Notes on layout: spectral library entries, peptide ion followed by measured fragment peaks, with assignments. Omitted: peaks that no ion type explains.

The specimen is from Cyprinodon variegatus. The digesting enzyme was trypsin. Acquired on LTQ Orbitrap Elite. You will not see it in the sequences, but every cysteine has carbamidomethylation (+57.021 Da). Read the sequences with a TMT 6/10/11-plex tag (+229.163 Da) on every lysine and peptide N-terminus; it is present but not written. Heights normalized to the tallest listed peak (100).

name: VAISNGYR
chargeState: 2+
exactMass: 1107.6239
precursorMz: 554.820
peakList:
  - mz: 136.076
    abundance: 37
    assignment: "Imm-Y"
  - mz: 158.093
    abundance: 14
    assignment: "y1-NH3"
  - mz: 175.119
    abundance: 44
    assignment: "y1"
  - mz: 230.170
    abundance: 100
    assignment: "whole tag"
  - mz: 259.103
    abundance: 7
    assignment: "int SNG"
  - mz: 301.244
    abundance: 20
    assignment: "a1"
  - mz: 321.155
    abundance: 10
    assignment: "y2-NH3"
  - mz: 329.239
    abundance: 18
    assignment: "b1"
  - mz: 395.203
    abundance: 8
    assignment: "y3"
  - mz: 400.275
    abundance: 36
    assignment: "b2"
  - mz: 492.220
    abundance: 8
    assignment: "y4-NH3"
  - mz: 513.360
    abundance: 12
    assignment: "b3"
  - mz: 582.377
    abundance: 7
    assignment: "b4-H2O"
  - mz: 600.390
    abundance: 9
    assignment: "b4"
  - mz: 709.358
    abundance: 6
    assignment: "y6"
  - mz: 714.431
    abundance: 10
    assignment: "b5"
  - mz: 771.452
    abundance: 14
    assignment: "b6"
  - mz: 780.398
    abundance: 19
    assignment: "y7"
  - mz: 1108.631
    abundance: 43
    assignment: "precursor"
Certainty: 99%

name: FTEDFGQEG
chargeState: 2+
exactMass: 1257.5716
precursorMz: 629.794
peakList:
  - mz: 101.071
    abundance: 10
    assignment: "Imm-Q"
  - mz: 120.081
    abundance: 59
    assignment: "Imm-F"
  - mz: 187.072
    abundance: 37
    assignment: "y2-H2O"
  - mz: 230.170
    abundance: 22
    assignment: "whole tag"
  - mz: 349.244
    abundance: 10
    assignment: "a1"
  - mz: 377.239
    abundance: 18
    assignment: "b1"
  - mz: 478.285
    abundance: 18
    assignment: "b2"
  - mz: 607.329
    abundance: 16
    assignment: "b3"
  - mz: 704.341
    abundance: 8
    assignment: "b4-H2O"
  - mz: 722.356
    abundance: 100
    assignment: "b4"
  - mz: 841.428
    abundance: 10
    assignment: "a5"
  - mz: 869.428
    abundance: 14
    assignment: "b5"
  - mz: 926.440
    abundance: 10
    assignment: "b6"
  - mz: 1054.511
    abundance: 8
    assignment: "b7"
Certainty: 99%

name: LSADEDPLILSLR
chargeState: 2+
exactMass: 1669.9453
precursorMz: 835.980
peakList:
  - mz: 175.119
    abundance: 20
    assignment: "y1"
  - mz: 230.170
    abundance: 65
    assignment: "whole tag"
  - mz: 315.258
    abundance: 20
    assignment: "a1"
  - mz: 324.228
    abundance: 10
    assignment: "int PLI"
  - mz: 343.254
    abundance: 21
    assignment: "b1"
  - mz: 375.234
    abundance: 10
    assignment: "y3"
  - mz: 501.323
    abundance: 8
    assignment: "b3"
  - mz: 616.349
    abundance: 19
    assignment: "b4"
  - mz: 811.540
    abundance: 100
    assignment: "y7"
  - mz: 860.421
    abundance: 56
    assignment: "b6"
Certainty: 99%

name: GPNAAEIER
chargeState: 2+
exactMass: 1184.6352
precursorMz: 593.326
peakList:
  - mz: 102.055
    abundance: 13
    assignment: "Imm-E"
  - mz: 158.093
    abundance: 14
    assignment: "y1-NH3"
  - mz: 175.119
    abundance: 94
    assignment: "y1"
  - mz: 230.171
    abundance: 94
    assignment: "whole tag"
  - mz: 287.135
    abundance: 11
    assignment: "y2-NH3"
  - mz: 287.192
    abundance: 16
    assignment: "b1"
  - mz: 354.179
    abundance: 13
    assignment: "int PNAA"
  - mz: 417.246
    abundance: 20
    assignment: "y3"
  - mz: 498.289
    abundance: 19
    assignment: "b3"
  - mz: 541.331
    abundance: 19
    assignment: "a4"
  - mz: 569.326
    abundance: 51
    assignment: "b4"
  - mz: 612.365
    abundance: 11
    assignment: "a5"
  - mz: 640.362
    abundance: 35
    assignment: "b5"
  - mz: 741.410
    abundance: 25
    assignment: "a6"
  - mz: 769.405
    abundance: 85
    assignment: "b6"
  - mz: 882.489
    abundance: 10
    assignment: "b7"
  - mz: 899.457
    abundance: 15
    assignment: "y8"
  - mz: 1185.639
    abundance: 100
    assignment: "precursor"
Certainty: 99%